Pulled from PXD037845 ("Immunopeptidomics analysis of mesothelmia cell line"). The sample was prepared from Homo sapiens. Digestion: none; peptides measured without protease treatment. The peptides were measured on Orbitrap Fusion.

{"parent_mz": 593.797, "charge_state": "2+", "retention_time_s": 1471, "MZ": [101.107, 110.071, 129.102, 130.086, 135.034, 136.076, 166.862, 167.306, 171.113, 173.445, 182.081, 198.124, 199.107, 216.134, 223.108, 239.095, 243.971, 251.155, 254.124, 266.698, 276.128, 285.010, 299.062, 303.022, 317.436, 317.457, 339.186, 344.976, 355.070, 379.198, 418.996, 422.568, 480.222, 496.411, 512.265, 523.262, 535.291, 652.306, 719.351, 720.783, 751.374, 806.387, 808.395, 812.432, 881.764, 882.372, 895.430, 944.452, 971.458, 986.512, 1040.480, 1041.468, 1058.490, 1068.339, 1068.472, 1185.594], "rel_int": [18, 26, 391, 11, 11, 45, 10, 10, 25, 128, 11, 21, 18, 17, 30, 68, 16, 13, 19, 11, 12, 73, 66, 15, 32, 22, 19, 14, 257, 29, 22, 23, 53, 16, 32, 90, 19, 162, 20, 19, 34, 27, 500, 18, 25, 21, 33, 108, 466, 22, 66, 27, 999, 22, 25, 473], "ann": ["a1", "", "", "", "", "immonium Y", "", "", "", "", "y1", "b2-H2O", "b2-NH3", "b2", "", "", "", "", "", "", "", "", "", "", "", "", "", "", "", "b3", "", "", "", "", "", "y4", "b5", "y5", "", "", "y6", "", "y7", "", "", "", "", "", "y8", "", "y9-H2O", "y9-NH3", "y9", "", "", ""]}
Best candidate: KSYGVENRAY
Match probability: 0.99
Next best: none
PTMs: none
Formula: C52H79N15O17
Matched intensity: 53%
Bond coverage: 7 of 9
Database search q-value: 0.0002
Species: Homo sapiens
Neutral mass: 1185.579 Da
Order taken from the database: N7-A9